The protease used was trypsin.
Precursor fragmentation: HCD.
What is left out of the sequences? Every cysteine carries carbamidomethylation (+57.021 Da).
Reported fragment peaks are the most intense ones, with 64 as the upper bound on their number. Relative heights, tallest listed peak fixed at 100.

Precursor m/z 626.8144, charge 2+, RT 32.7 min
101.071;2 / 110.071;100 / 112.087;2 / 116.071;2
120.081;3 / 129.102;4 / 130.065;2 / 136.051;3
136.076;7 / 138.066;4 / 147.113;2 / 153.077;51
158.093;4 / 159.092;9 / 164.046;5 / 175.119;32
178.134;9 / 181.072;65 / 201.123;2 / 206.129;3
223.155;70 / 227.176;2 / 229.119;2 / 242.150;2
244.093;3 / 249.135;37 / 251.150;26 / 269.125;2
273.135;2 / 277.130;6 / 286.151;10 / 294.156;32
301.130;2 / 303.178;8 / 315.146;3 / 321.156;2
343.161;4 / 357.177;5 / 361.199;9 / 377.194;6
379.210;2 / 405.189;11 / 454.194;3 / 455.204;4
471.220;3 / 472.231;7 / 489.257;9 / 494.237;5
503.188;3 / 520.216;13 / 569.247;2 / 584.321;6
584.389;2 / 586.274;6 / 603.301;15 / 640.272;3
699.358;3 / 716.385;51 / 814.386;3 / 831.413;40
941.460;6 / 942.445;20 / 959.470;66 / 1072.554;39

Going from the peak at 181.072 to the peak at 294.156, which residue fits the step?
Delta = 113.084; match: leucine or isoleucine (L/I) (residue mass 113.084).

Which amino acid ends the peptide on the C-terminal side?
It is arginine (R).

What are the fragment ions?
101.071 → imm. Q
110.071 → imm. H
112.087 → imm. R-17
153.077 → a1
158.093 → y1-17
159.092 → imm. W
175.119 → y1
181.072 → b1
201.123 → int. DL-28
229.119 → int. DL
242.150 → int. IQ
244.093 → int. QD
269.125 → b4(2+)
273.135 → int. NW-28
286.151 → y2-17
294.156 → b2
301.130 → int. NW
303.178 → y2
315.146 → int. WQ
343.161 → int. DLN
357.177 → int. IQD
405.189 → b3-17
471.220 → int. QDLN
472.231 → y3-17
489.257 → y3
520.216 → b4-17
586.274 → y4-17
603.301 → y4
699.358 → y5-17
716.385 → y5
814.386 → y6-17
831.413 → y6
941.460 → y7-18
942.445 → y7-17
959.470 → y7
1072.554 → y8

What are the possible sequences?
1. [+43.0058]-HIQDLNWQR, probability 99%

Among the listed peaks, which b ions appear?
b1, b2 and b4.

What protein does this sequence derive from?
Pre-mRNA-splicing factor SPF27 (BCAS2, O75934), residues 159 to 167.

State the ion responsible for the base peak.
The ion at m/z 110.071 is imm. H, corresponding to the immonium ion of histidine.

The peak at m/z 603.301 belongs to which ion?
You are looking at y4 at m/z 603.301, which corresponds to the last 4 residues (NWQR), charge 1+.